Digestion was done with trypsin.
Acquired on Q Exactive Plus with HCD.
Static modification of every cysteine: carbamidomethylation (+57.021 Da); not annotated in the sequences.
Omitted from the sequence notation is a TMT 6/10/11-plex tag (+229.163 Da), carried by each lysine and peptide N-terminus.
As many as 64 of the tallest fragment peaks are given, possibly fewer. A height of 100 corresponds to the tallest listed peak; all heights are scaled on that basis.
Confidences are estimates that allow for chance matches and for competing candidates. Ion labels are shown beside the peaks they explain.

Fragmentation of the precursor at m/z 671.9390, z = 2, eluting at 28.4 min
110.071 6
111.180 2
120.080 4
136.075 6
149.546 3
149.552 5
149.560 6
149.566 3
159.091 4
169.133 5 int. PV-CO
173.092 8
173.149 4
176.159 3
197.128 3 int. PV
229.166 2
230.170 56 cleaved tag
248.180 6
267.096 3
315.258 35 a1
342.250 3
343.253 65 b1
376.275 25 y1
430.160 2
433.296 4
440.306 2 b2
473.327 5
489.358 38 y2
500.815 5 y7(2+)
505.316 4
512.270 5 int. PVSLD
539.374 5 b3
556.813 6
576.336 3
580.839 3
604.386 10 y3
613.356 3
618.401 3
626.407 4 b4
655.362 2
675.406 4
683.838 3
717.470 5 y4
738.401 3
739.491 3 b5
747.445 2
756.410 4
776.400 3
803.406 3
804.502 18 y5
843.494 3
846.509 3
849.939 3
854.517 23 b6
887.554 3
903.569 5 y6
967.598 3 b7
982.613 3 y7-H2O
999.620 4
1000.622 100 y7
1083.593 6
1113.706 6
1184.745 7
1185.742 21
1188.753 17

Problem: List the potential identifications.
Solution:
#1 LPVSLDIK	0.99